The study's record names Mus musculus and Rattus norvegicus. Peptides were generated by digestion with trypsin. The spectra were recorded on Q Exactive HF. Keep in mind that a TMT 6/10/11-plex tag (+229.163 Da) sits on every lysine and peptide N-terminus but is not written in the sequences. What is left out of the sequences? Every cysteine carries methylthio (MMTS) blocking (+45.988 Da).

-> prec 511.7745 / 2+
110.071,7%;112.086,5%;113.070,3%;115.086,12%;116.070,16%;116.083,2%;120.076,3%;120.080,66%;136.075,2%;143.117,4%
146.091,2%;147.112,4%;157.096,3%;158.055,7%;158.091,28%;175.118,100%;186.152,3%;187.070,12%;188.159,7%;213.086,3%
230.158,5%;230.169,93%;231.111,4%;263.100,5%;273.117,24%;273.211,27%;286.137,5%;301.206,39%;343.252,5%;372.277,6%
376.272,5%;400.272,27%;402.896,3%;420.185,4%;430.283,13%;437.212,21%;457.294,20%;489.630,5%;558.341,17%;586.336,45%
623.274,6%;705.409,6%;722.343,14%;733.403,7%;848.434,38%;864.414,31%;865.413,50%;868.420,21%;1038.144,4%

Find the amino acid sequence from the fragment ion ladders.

The precursor is at m/z 511.7745, its charge is 2+, and its neutral mass is 1021.534 Da.

The y ions, taken from the C-terminus, build up from water plus a proton (19.018):
y1 175.118: +156.100 = R
y3 437.212: +262.094 = a gap consistent with C(+45.99) + L/I, or D + F, or M + M
y? 623.274: +186.062 = a gap consistent with W, or A + D, or E + G
y? 722.343: +99.069 = V
MH+ exceeds the last y ion by 300.20, corresponding to A with the terminal +229.16

b series (read from the N-terminus; start 1.007, a proton):
b1 301.206: +300.199 = A with the terminal +229.16
b2 400.272: +99.066 = V
b3 457.294: +57.022 = G
b4 586.336: +129.042 = E
b5 733.403: +147.067 = F
b6 848.434: +115.031 = D
From the final b ion to the whole peptide (MH+ minus water): 156.10 = R

Sequence matched: AVGEFDR (theoretical mass 1021.540 Da).

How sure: high
Labelled peaks: y1+ = 175.118 | tag ion = 230.169 | imm F = 120.080 | b4+ = 586.336 | b1+ = 301.206 | b6+ = 848.434 | y1-NH3+ = 158.091 | b2+ = 400.272 | a1+ = 273.211 | y2-NH3+ = 273.117 | y3+ = 437.212 | b3+ = 457.294 | a4+ = 558.341 | y6+ = 722.343 | internal-GE = 187.070 | b5+ = 733.403 | a2+ = 372.277 | a5+ = 705.409 | y5+ = 623.274 | imm R-NH3 = 112.086 | internal-VGE = 286.137 | internal-FD = 263.100 | y3-NH3+ = 420.185 | internal-VG = 157.096